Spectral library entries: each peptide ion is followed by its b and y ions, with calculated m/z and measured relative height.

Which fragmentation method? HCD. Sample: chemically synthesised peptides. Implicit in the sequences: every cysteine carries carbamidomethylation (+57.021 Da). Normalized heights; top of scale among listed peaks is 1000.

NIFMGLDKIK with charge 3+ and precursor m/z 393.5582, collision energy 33
147.113;335 y1
194.650;15 y3++
228.134;88 b2
252.163;26 y4++
260.197;223 y2
308.705;51 y5++
337.216;154 y6++
375.203;13 b3
388.292;227 y3
402.736;219 y7++
476.270;47 y8++
503.319;373 y4
532.812;13 y9++
616.403;114 y5
673.424;1000 y6
804.465;267 y7

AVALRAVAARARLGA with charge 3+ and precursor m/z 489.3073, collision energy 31
147.076;165 y2
171.113;1000 b2
242.150;327 b3
260.160;42 y3
357.722;79 y7++
393.241;45 y8++
416.262;77 y4
442.775;91 y9++
478.293;578 y10++
490.312;459 b10++
511.335;162 b5
556.344;61 y11++
648.405;329 y13++
681.441;142 b7
697.939;61 y14++
752.478;63 b8

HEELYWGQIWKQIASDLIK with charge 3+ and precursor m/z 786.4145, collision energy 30
147.113;740 y1
260.197;427 y2
267.109;1000 b2
373.281;242 y3
396.151;272 b3
429.693;60 b6++
488.308;60 y4
508.311;167 y9++
509.235;398 b4
575.340;199 y5
601.351;257 y10++
646.377;426 y6
671.814;71 b10++
672.299;714 b5
750.433;263 y13++
759.461;413 y7
799.891;461 b12++
843.472;281 y14++
856.433;262 b13++
858.378;427 b6
887.520;779 y8
891.952;140 b14++
915.400;202 b7
925.004;330 y15++
981.546;215 y16++
992.981;950 b16++
1015.615;562 y9
1043.458;993 b8
1046.067;816 y17++
1049.523;232 b17++
1110.589;698 y18++
1156.542;749 b9
1201.694;479 y10
1314.778;164 y11
1342.621;181 b10
1499.858;65 y13

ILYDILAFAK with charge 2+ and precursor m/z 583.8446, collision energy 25
147.113;16 y1
218.150;26 y2
227.175;705 b2
331.715;2 y6++
365.218;56 y3
390.239;35 b3
436.255;85 y4
470.761;81 y8++
505.266;56 b4
527.303;32 y9++
549.340;108 y5
618.350;24 b5
662.424;94 y6
731.434;8 b6
777.451;210 y7
802.471;6 b7
940.514;1000 y8
949.539;2 b8
1020.576;2 b9
1053.598;133 y9

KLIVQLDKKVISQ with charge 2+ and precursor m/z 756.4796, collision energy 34
147.076;1000 y1
234.108;521 y2
242.186;503 b2
355.270;706 b3
454.339;390 b4
533.853;483 b9++
582.397;321 b5
583.387;662 b10++
639.929;691 b11++
683.445;267 b12++
702.451;199 y6
810.508;526 b7
817.478;331 y7
930.562;192 y8
938.603;469 b8
1157.689;224 y10
1165.767;378 b10

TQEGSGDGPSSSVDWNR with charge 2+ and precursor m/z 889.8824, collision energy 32
175.119;117 y1
230.114;650 b2
289.162;174 y2
359.156;181 b3
416.178;36 b4
475.241;564 y3
524.246;51 y9++
552.757;25 y10++
560.231;7 b6
590.268;360 y4
638.781;9 y12++
675.258;42 b7
689.337;111 y5
710.808;8 y14++
732.279;17 b8
775.329;35 y15++
776.369;247 y6
863.401;256 y7
950.433;117 y8
1003.396;6 b11
1047.485;472 y9
1104.507;1000 y10
1219.534;186 y11
1276.555;366 y12
1363.587;186 y13
1420.609;419 y14
1549.651;331 y15

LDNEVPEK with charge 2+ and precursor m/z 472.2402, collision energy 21
147.113;333 y1
229.118;684 b2
276.155;85 y2
343.161;162 b3
358.185;69 y6++
373.208;894 y3
571.272;294 b5
601.319;168 y5
715.362;1000 y6
830.389;635 y7

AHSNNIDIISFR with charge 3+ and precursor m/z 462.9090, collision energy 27
175.119;77 y1
205.113;1 y3++
205.593;2 b4++
209.103;122 b2
261.655;46 y4++
262.614;78 b5++
296.135;35 b3
318.197;19 y5++
319.156;49 b6++
322.187;71 y2
376.670;54 b7++
409.219;699 y3
410.178;39 b4
432.253;2 y7++
433.212;9 b8++
522.303;857 y4
524.221;1000 b5
635.388;428 y5
637.305;90 b6
750.414;818 y6
752.332;422 b7
863.499;7 y7
865.416;104 b8

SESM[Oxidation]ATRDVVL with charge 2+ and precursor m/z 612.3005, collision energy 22
132.102;115 y1
217.082;112 b2
231.170;461 y2
304.114;29 b3
330.239;7 y3
390.171;3 b7++
445.266;8 y4
447.685;168 b8++
451.149;23 b4
460.747;4 y8++
497.219;1000 b9++
504.263;144 y9++
522.186;28 b5
546.753;827 b10++
568.784;8 y10++
601.367;43 y5
623.234;15 b6
702.414;65 y6
773.452;79 y7
779.335;36 b7
894.362;129 b8
920.487;31 y8
993.431;971 b9
1007.519;122 y9
1092.499;196 b10

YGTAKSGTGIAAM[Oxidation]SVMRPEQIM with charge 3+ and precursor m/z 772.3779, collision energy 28
150.058;246 y1
221.092;37 b2
263.142;244 y2
322.140;35 b3
393.177;40 b4
468.743;143 b10++
504.261;342 b11++
521.272;35 b5
539.780;278 b12++
608.304;34 b6
613.298;37 b13++
617.296;112 y5
619.291;37 y10++
665.325;43 b7
706.348;26 b15++
766.373;67 b8
773.397;180 y6
823.394;141 b9
849.919;427 b17++
904.438;155 y7
936.479;184 b10
962.966;298 b19++
1003.506;53 y8
1007.516;187 b11
1026.996;1000 b20++
1076.532;38 y21++
1078.553;248 b12
1083.538;197 b21++
1090.538;103 y9
1237.574;109 y10
1308.611;61 y11
1379.648;35 y12

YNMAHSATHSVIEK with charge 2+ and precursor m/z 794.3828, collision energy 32
147.113;207 y1
276.155;372 y2
278.114;1000 b2
389.239;392 y3
409.154;362 b3
480.191;151 b4
488.308;119 y4
507.217;188 b9++
550.733;723 b10++
554.791;368 y10++
575.340;175 y5
590.309;184 y11++
600.267;314 b11++
617.250;231 b5
655.830;279 y12++
656.809;222 b12++
704.282;135 b6
712.399;108 y6
712.851;186 y13++
721.330;267 b13++
775.319;123 b7
813.446;192 y7
876.367;131 b8
884.484;219 y8
971.516;597 y9
1013.426;134 b9
1100.458;188 b10
1108.575;634 y10
1179.612;274 y11
1199.526;194 b11
1310.652;94 y12
1312.610;231 b12
1441.653;71 b13